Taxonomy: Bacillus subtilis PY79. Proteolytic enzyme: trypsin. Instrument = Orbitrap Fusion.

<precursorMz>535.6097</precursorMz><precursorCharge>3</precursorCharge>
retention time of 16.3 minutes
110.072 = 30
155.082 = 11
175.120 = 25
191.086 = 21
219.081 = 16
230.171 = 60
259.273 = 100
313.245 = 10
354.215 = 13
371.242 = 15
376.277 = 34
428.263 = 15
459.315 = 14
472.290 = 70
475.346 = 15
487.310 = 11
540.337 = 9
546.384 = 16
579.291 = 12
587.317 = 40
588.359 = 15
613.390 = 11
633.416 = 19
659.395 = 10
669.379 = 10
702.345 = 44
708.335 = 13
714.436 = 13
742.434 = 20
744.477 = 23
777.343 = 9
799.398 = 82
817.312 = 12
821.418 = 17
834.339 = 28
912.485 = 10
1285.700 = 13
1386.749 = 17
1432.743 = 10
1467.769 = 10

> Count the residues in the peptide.
Number of residues: 12.

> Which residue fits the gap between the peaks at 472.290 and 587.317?
Measured gap 115.027 versus residue mass 115.027: a match to aspartate (D).

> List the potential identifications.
{"M[Oxidation]ATK[TMT6plex]EPDDTPVR": 0.99}

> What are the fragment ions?
y7 (799.398); y4 (472.290); tag ion (230.171); y6 (702.345); y5 (587.317); y1 (175.120); a2 (191.086); b5-CH4SO (742.434); y10 (1386.749); b2 (219.081); int(TK[TMT6plex]E) (588.359); y3 (371.242); y9 (1285.700); y3-NH3 (354.215); b4-CH4SO (613.390); b2-CH4SO (155.082); int(ATK[TMT6plex]E) (659.395)